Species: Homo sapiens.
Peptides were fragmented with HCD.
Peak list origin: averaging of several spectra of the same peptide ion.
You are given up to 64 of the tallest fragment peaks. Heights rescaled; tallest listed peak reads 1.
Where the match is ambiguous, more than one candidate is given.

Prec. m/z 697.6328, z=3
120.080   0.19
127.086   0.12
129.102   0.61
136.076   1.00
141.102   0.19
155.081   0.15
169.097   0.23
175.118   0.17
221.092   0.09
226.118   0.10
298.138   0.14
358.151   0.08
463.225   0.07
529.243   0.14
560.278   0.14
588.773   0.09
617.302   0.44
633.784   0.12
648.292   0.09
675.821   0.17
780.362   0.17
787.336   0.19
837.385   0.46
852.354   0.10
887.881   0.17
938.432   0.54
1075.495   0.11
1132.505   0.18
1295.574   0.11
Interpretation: YGPAEYDYGHTGYGPSGGSR (confidence 99%)
Formula: C92H123N25O32 | Organism: Homo sapiens | Residues whose order the peaks leave open: Y1-G2, P3-E5, Y6-D7, S16-S19
Marked peaks: 127.086 -> internal-GP-CO | 136.076 -> imm. Y | 141.102 -> internal-PA-CO | 155.081 -> internal-GP | 169.097 -> internal-PA | 175.118 -> y1 | 221.092 -> b2 | 226.118 -> internal-GPA | 298.138 -> internal-PAE | 358.151 -> internal-YGH | 463.225 -> y5 | 529.243 -> y11-H2O++ | 560.278 -> y6 | 617.302 -> y7 | 648.292 -> y13++ | 780.362 -> y8 | 787.336 -> y15++ | 837.385 -> y9 | 938.432 -> y10 | 1075.495 -> y11 | 1132.505 -> y12 | 1295.574 -> y13